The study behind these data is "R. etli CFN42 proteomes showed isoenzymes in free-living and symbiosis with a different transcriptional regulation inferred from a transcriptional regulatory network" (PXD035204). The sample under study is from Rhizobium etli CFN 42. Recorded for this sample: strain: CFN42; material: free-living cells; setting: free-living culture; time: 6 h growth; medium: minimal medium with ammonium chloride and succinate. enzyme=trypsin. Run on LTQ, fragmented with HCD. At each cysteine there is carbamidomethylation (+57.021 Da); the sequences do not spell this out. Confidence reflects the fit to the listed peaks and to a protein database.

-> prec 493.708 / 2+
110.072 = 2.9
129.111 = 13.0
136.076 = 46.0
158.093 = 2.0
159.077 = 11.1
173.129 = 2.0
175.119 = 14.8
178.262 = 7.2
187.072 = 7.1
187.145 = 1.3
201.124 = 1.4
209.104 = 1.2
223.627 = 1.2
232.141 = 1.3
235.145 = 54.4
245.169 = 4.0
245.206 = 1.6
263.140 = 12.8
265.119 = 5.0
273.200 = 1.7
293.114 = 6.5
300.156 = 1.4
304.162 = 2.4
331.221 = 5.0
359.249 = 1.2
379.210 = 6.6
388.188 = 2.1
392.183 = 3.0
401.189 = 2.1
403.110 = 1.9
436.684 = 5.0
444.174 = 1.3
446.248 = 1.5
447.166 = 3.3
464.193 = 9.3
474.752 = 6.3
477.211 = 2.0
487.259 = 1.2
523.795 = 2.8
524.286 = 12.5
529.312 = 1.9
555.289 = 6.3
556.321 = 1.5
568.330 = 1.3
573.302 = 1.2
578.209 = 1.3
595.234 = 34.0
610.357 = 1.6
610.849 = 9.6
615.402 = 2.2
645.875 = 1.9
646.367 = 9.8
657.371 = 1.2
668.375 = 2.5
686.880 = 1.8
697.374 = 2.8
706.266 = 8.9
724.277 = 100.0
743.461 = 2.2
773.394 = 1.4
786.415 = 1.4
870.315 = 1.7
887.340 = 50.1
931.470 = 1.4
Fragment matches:
* 136.076 = imm(Y)
* 158.093 = y1-NH3
* 175.119 = y1
* 235.145 = a2
* 263.140 = b2
* 265.119 = YE-CO internal
* 293.114 = YE internal
* 304.162 = y2
* 392.183 = b3
* 444.174 = y6²⁺
* 447.166 = y3-NH3
* 464.193 = y3
* 578.209 = y4-NH3
* 595.234 = y4
* 706.266 = y5-H2O
* 724.277 = y5
* 870.315 = y6-NH3
* 887.340 = y6
Candidate sequences:
1. VYEMCER	0.99
Elemental formula: C40H63N11O14S2 | Theoretical neutral mass: 985.3997 Da | From protein: Acid tolerance regulatory protein ActR (actR, Q2KE48) | Position in protein: 160-166 | Organism: Rhizobium etli | Observed mass: 985.401 Da